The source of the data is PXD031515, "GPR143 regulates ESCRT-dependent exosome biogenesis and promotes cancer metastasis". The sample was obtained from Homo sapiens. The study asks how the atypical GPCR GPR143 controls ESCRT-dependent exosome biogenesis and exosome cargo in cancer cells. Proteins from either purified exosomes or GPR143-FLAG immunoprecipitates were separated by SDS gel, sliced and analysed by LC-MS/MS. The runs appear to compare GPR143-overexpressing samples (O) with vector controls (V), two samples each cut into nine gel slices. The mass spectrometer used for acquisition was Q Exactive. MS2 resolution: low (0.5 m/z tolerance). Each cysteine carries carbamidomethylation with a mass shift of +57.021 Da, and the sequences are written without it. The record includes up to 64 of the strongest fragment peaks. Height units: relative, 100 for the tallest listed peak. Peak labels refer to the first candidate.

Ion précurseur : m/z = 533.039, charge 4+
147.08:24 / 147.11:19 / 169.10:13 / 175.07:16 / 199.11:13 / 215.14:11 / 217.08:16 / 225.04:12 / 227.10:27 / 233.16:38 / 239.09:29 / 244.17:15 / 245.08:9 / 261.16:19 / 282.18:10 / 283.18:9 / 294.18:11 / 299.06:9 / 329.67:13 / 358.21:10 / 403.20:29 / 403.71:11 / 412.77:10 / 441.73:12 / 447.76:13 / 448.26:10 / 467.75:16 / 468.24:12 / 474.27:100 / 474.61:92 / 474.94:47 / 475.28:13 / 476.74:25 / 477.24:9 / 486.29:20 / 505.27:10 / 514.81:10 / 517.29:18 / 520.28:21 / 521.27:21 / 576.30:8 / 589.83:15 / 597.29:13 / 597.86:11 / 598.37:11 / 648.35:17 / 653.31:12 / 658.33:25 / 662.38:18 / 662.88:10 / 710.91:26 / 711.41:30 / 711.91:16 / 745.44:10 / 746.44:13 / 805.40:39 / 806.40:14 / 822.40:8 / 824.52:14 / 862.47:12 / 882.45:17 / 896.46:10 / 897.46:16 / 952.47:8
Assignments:
147.08	y1
294.18	y2
520.28	y4
882.45	y7
653.31	b5
467.75	b8(2+)
517.29	b9(2+)
805.40	b14(2+)
Candidate: KLCNHPALVLTPQHPEFK (highly likely, 90%) / (ac)-IT(ph)IQEPM(ox)LIKPPLLQEK (less likely, 5%)
Theoretical neutral mass: 2128.1252 Da; Explained intensity: 13%; Observed mass: 2128.127 Da; Residues whose order the peaks leave open: K1-H5, P6-L8, L10-T11, P12-H14, P15-E16